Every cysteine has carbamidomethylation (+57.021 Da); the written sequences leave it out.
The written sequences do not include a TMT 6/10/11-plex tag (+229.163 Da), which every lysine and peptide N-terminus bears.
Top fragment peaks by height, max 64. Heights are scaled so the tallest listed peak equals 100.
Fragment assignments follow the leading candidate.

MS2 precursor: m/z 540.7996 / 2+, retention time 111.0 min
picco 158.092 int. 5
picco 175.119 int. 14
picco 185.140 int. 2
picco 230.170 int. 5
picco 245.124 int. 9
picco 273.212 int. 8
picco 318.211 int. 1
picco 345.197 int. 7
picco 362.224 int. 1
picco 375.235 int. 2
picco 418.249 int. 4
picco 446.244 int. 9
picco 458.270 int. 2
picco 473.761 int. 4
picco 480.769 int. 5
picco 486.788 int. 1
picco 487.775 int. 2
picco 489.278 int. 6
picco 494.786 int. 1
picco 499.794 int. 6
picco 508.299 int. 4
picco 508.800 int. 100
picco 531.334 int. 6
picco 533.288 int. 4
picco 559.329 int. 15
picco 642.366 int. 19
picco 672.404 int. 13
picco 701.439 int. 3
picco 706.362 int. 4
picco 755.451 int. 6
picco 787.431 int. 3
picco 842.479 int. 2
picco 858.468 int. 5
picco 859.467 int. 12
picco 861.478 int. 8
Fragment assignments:
- 175.119: y1 +R
- 375.235: y3 +IS
- 345.197: b1 +D
- 446.244: b2 +T
- 559.329: b3 +L
- 706.362: b4 +M[Oxidation]
- 158.092: y1-NH3
- 245.124: y2-NH3
- 458.270: y4-CH4SO
- 672.404: y6-CH4SO
- 642.366: b4-CH4SO
- 755.451: b5-CH4SO
- 842.479: b6-CH4SO
- 418.249: a2
- 531.334: a3
- 508.800: precursor-CH4SO++
- 230.170: tag ion
Interpretation: DTLM[Oxidation]ISR, probability 0.99
Modified residues: oxidation on M4 | Molecular formula: C42[13C]4H82N11[15N]O15S | Monoisotopic mass: 1079.5848 Da | Explained intensity: 75% | Neutral mass: 1079.585 Da | Residues whose order the peaks leave open: I5-S6

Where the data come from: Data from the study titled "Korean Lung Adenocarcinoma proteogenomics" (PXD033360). Species of origin: Homo sapiens. Recorded for this sample: material: lung tissue; clinical group: never-smoker lung adenocarcinoma without EGFR or ALK alteration; extract: tryptic peptides, high-pH reversed-phase fraction, global proteome; fraction: 16. Peptides were generated by digestion with trypsin. MS/MS on Q Exactive, fragmentation by HCD.